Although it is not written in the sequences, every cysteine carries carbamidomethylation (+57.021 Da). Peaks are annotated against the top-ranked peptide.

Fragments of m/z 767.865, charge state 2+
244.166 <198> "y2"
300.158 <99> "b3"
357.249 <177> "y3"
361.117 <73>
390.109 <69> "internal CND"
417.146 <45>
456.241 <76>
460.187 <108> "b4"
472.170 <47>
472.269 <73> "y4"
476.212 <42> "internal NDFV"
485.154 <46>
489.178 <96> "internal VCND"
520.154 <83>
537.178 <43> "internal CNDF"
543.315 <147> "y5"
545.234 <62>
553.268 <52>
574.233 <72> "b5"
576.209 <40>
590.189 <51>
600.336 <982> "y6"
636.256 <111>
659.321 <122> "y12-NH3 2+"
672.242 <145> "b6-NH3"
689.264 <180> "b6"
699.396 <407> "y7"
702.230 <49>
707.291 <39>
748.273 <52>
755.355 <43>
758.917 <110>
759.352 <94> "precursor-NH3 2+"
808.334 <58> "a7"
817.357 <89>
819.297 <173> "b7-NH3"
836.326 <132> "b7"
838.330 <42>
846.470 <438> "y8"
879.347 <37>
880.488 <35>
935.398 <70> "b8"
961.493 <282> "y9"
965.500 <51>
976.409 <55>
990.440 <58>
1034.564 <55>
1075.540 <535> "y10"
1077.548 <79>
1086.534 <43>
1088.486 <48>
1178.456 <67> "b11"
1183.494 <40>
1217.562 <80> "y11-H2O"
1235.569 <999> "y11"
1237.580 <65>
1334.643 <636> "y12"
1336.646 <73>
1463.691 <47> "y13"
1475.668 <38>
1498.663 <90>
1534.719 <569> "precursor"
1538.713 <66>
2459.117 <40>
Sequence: AEVCNDFVGADLPK
Confidence in the match: 99%
PTMs: only the fixed ones
Formula: C66H103N17O23S
Calculated monoisotopic mass: 1533.7133 Da
Bonds covered: 12 of 13
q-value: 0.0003
Source protein: Glucosamine-6-phosphate deaminase (nagB, A0A1M5IBR7)
Location: 444-457
Neutral mass: 1533.715 Da
Peptide ends: one end was not made by the enzyme
Order not shown by the fragments: P13-K14

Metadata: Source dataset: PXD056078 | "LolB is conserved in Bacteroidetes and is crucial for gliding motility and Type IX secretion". The biological material was derived from Flavobacterium johnsoniae. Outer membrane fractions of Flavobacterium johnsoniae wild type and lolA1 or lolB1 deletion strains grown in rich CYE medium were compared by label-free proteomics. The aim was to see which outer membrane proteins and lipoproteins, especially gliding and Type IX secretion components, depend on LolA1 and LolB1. Proteolytic enzyme: trypsin. The measurements were made on timsTOF Pro.